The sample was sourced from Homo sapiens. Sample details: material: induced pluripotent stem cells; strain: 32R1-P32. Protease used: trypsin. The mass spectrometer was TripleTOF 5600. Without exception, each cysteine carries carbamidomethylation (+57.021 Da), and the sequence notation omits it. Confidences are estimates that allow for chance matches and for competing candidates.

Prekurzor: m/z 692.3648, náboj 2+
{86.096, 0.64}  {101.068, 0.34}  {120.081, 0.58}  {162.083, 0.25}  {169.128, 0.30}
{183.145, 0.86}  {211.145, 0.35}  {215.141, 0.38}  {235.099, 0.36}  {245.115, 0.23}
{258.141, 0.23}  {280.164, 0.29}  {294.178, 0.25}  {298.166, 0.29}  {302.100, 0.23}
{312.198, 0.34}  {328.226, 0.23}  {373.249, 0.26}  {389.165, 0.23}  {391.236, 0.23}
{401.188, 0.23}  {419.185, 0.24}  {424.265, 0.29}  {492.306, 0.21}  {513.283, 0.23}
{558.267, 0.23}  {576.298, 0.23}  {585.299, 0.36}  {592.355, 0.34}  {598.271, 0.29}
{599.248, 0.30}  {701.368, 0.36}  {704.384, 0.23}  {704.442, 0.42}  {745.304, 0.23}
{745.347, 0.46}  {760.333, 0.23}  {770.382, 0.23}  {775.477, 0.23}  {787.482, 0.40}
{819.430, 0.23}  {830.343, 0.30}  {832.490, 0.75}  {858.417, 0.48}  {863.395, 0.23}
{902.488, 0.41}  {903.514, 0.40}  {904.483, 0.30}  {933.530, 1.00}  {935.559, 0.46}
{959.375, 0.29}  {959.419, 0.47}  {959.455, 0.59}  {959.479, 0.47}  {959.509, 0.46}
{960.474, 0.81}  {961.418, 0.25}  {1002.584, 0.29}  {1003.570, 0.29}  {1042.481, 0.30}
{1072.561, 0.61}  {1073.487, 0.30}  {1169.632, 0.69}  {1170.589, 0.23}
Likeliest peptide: LTPITIFMEYR (0.99)
Modified residues: none; Error: -8.5 ppm; Explained intensity: 26%; Bonds covered: 6 of 10; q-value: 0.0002; From protein: Integrin alpha-V (ITGAV, P06756); Species: Homo sapiens; Stretches of unproven order: L1-T2, M8-R11
What each peak is: y4 (598.271), y5 (745.347), y6 (858.417), y7 (959.455), y8 (1072.561), y9 (1169.632), y9 2+ (585.299), b2 (215.141), b3 (312.198), y9-H2O 2+ (576.298), b3-H2O (294.178), int ITI (328.226), imm L/I (86.096), imm F (120.081)